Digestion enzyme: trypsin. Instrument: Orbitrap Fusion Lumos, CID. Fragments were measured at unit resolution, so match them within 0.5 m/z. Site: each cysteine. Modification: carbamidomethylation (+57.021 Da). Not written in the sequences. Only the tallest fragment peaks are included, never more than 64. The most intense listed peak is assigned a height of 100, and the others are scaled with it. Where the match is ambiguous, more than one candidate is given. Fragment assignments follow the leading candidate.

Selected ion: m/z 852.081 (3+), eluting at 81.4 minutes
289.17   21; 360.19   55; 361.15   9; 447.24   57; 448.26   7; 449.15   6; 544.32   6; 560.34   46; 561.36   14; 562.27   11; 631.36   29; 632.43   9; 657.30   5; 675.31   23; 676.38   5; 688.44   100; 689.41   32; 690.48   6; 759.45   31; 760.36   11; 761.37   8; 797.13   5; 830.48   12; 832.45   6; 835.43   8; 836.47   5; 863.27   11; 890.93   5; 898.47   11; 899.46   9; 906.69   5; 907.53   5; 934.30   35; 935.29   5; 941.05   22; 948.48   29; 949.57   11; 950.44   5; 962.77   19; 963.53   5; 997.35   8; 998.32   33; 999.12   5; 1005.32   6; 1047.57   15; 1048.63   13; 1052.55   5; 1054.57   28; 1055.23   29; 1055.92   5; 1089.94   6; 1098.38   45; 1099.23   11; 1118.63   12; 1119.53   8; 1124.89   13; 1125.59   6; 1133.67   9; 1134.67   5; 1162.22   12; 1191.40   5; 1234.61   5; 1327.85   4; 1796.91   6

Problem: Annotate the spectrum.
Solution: {"289.17": "y3", "360.19": "y4", "447.24": "y5", "560.34": "y6", "631.36": "y7", "688.44": "y8", "759.45": "y9", "830.48": "y10", "675.31": "b6", "835.43": "b7", "948.48": "b8", "863.27": "b15^2", "898.47": "b16^2", "934.30": "b17^2", "962.77": "b18^2", "998.32": "b19^2", "1054.57": "b20^2", "1098.38": "b21^2", "1162.22": "b23^2", "544.32": "b5-H2O", "657.30": "b6-H2O", "1133.67": "b22^2 or b10", "361.15": "y4 13C", "448.26": "y5 13C", "561.36": "y6 13C", "632.43": "y7 13C", "676.38": "b6 13C", "689.41": "y8 13C", "760.36": "y9 13C", "836.47": "b7 13C", "949.57": "b8 13C"}

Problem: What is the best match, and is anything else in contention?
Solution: GFDEILCIGQYAEDLAAGAISAGGR
Match confidence: 99%

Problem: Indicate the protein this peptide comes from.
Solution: UDP-N-acetylmuramoyl-tripeptide--D-alanyl-D-alanine ligase (H641_06528, U1EWT3), residues 381 to 405.

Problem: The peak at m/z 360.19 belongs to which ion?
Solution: The ion y4 gives the peak at m/z 360.19; it corresponds to the last 4 residues (AGGR), charge 1+.

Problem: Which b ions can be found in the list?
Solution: b6, b7, b8, b15, b16, b17, b18, b19, b20, b21 and b23.